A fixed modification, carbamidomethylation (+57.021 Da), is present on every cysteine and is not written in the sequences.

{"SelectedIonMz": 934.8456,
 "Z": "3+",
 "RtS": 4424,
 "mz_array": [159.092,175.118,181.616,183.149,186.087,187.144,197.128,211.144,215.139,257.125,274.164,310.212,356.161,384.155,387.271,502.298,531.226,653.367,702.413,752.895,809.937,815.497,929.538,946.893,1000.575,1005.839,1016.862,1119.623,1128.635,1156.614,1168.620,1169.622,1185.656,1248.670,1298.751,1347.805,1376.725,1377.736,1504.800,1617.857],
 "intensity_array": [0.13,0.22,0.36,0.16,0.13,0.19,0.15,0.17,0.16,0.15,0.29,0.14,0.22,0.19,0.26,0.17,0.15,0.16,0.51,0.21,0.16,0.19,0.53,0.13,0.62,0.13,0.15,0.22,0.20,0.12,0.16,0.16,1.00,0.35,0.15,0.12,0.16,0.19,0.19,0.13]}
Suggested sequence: ITLNLLHQWEQQLGQANISIDIVR, probability 99%
Modifications: none; Theoretical neutral mass: 2801.5188 Da; Explained intensity: 73%; Backbone bonds with an ion: 14 of 23; Source protein: Nucleolar complex protein 2 (Noc2, Q9VIF0); Residues: 164-187; Order not fixed by the main ion series: I1-T2, L3-W9, S19-I20, I22-V23
Fragment assignments: immonium W = 159.092, y1 = 175.118, internal GQ = 186.087, a2 = 187.144, b2-H2O = 197.128, b2 = 215.139, internal QQ = 257.125, b3-H2O = 310.212, y3 = 387.271, y4 = 502.298, y6 = 702.413, b12²⁺ = 752.895, y7 = 815.497, y8 = 929.538, y9 = 1000.575, b9 = 1119.623, y10 = 1128.635, y11-NH3 = 1168.620, y11-NH3 iso1 = 1169.622, y11 = 1185.656, b10 = 1248.670, y12 = 1298.751, b11 = 1376.725, b11 iso1 = 1377.736, b12 = 1504.800, b13 = 1617.857

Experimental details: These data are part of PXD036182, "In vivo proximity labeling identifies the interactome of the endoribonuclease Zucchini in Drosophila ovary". Sample species: Drosophila melanogaster. Digest: trypsin. Mass spectrometer Orbitrap Eclipse, fragmentation HCD.